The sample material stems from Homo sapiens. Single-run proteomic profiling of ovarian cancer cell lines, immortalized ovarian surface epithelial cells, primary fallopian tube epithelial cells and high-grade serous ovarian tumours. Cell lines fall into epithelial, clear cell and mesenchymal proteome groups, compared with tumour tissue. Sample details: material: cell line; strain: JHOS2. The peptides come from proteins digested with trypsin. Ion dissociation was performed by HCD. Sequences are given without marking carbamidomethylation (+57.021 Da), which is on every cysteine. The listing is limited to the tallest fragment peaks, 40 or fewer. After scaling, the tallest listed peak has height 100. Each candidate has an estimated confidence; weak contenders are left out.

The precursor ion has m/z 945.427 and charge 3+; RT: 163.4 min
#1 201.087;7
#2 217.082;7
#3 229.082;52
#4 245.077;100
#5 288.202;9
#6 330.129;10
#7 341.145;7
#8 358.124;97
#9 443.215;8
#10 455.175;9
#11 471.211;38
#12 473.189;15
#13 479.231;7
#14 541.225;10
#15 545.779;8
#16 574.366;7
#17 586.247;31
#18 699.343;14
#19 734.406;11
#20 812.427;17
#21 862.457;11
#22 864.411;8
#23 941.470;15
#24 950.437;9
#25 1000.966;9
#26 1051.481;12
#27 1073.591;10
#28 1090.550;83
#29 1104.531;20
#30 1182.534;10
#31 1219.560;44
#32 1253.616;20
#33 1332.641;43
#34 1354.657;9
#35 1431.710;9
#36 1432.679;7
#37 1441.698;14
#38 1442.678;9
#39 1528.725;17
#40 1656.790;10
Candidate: [+42.0106]-ADEIDFTTGDAGASSTYPMQCSALRK
Posterior probability: 99%
Mods: acetylation on the N-terminus | Theoretical neutral mass: 2833.2535 Da | Share of listed intensity explained: 69% | Bond coverage: 16 of 25 | Organism: Homo sapiens | Observed mass: 2833.259 Da | Residues whose order the peaks leave open: A1-D2, D5-F6, G9-D10, G12-A13, P18-M19, S22-K26
Labelled peaks:
201.09 → a2
217.08 → DE-CO internal
229.08 → b2
245.08 → DE internal
330.13 → a3
358.12 → b3
443.22 → a4
471.21 → b4
473.19 → DEID internal
545.78 → y9²⁺
574.37 → y5
734.41 → y6
862.46 → y7
864.41 → y16²⁺
950.44 → y18²⁺
1000.97 → y19²⁺
1051.48 → y20²⁺
1090.55 → y9
1182.53 → y22²⁺
1253.62 → y10
1354.66 → y11
1441.70 → y12
1528.73 → y13
1656.79 → y15